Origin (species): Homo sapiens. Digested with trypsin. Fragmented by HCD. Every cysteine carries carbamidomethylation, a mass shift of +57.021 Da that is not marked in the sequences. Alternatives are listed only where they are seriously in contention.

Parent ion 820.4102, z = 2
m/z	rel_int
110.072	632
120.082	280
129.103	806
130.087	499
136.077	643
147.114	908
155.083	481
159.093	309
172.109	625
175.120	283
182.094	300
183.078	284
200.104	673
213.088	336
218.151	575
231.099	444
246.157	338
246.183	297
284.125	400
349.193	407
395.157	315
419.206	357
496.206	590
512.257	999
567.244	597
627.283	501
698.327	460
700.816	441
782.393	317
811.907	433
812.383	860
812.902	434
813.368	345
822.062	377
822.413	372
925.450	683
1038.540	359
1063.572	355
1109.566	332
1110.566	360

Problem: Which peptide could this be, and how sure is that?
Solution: QATETAILNAN(deam)YMAK (confident)

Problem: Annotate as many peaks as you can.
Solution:
  129.103 y1-H2O
  130.087 y1-NH3
  136.077 Y immonium
  147.114 y1
  172.109 a2
  182.094 b2-H2O
  183.078 b2-NH3
  200.104 b2
  213.088 internal-TE-H2O
  218.151 y2
  231.099 internal-TE
  284.125 b3-NH3
  349.193 y3
  512.257 y4
  627.283 y5
  698.327 y6
  925.450 y8
  1038.540 y9
  1109.566 y10
  1110.566 y10 13C

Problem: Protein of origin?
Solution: Glycine dehydrogenase (decarboxylating), mitochondrial (GLDC, P23378), residues 828 to 842.

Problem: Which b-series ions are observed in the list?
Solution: b2.